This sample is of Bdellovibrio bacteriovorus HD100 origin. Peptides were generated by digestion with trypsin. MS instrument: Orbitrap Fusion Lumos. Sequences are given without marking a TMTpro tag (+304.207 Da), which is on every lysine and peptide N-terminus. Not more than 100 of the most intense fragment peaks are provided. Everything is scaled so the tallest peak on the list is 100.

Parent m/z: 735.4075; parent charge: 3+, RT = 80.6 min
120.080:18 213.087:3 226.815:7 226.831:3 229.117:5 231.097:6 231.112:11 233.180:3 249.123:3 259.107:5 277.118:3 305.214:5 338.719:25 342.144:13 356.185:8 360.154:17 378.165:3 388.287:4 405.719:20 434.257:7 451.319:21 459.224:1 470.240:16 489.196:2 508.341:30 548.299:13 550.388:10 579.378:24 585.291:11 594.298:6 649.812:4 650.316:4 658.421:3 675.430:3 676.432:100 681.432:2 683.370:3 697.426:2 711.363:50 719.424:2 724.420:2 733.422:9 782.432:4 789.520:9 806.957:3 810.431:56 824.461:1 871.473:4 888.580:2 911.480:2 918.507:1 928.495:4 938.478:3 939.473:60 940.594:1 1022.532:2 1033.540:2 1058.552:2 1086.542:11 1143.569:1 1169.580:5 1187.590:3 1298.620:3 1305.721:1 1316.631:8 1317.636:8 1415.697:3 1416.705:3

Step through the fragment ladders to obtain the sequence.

The uncharged mass of the precursor at m/z 735.4075 (3+) is 2203.201 Da.

From a start of water plus a proton (19.018), the y ions read from the C-terminal end:
y1 451.319: +432.301 = K(+304.21)
y2 508.341: +57.022 = G
y3 579.378: +71.037 = A
y4 676.432: +97.054 = P
y5 789.520: +113.088 = L/I
y6 888.580: +99.060 = V
Subtracting the last y ion from MH+: 1315.63 = an unread stretch

Reading from the N-terminal end, the b series starts at a proton (1.007):
b1 434.257: +433.250 = E with the terminal +304.21
b2 548.299: +114.042 = N
b3 711.363: +163.064 = Y
b4 810.431: +99.068 = V
b5 939.473: +129.042 = E
b6 1086.542: +147.069 = F
b7 1187.590: +101.048 = T
b8 1316.631: +129.041 = E
b9 1415.697: +99.066 = V

The matching sequence is ENYVEFTEVLPAGK, which has a calculated mass of 2203.202 Da. These steps cannot tell L from I.

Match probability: 99%
Fragment annotation: 120.080 -> immonium F | 213.087 -> int TE-H2O | 229.117 -> int VE | 231.097 -> int TE | 231.112 -> int FT-H2O | 249.123 -> int FT | 259.107 -> int EF-H2O | 277.118 -> int EF | 305.214 -> whole tag | 338.719 -> y4^2 | 360.154 -> int EFT-H2O | 378.165 -> int EFT | 434.257 -> b1 | 451.319 -> y1 | 508.341 -> y2 | 548.299 -> b2 | 579.378 -> y3 | 658.421 -> y4-H2O | 676.432 -> y4 | 683.370 -> a3 | 711.363 -> b3 | 782.432 -> a4 | 789.520 -> y5 | 810.431 -> b4 | 888.580 -> y6 | 911.480 -> a5 | 939.473 -> b5 | 1058.552 -> a6 | 1086.542 -> b6 | 1169.580 -> b7-H2O | 1187.590 -> b7 | 1298.620 -> b8-H2O | 1316.631 -> b8 | 1317.636 -> b8 13C | 1415.697 -> b9 | 1416.705 -> b9 13C